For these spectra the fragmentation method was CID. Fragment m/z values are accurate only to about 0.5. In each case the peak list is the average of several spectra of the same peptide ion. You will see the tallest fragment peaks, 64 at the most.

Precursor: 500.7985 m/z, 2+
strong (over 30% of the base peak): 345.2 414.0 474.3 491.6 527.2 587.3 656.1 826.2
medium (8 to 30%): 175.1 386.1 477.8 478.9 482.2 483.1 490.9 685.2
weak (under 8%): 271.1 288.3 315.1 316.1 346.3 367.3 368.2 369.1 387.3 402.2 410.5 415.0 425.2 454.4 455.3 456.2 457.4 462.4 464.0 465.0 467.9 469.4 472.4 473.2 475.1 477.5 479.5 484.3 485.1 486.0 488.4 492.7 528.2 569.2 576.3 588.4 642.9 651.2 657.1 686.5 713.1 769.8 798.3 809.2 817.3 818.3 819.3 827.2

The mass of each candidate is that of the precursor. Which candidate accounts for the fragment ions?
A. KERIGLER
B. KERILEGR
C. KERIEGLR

The answer is KERIEGLR, option C.

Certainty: strong
Could also be: GSRLLDAIR (very weak)
Assigned peaks for the leading candidate:
175.1	y1
271.1	y2-NH3
345.2	y3
386.1	a3
414.0	b3 or b7++
456.2	y4-H2O
474.3	y4
475.1	y4 isotope
491.6	parent-H2O++
527.2	b4
528.2	b4 isotope
569.2	y5-H2O
587.3	y5
588.4	y5 isotope
656.1	b5
657.1	b5 isotope
685.2	a6
826.2	b7
827.2	b7 isotope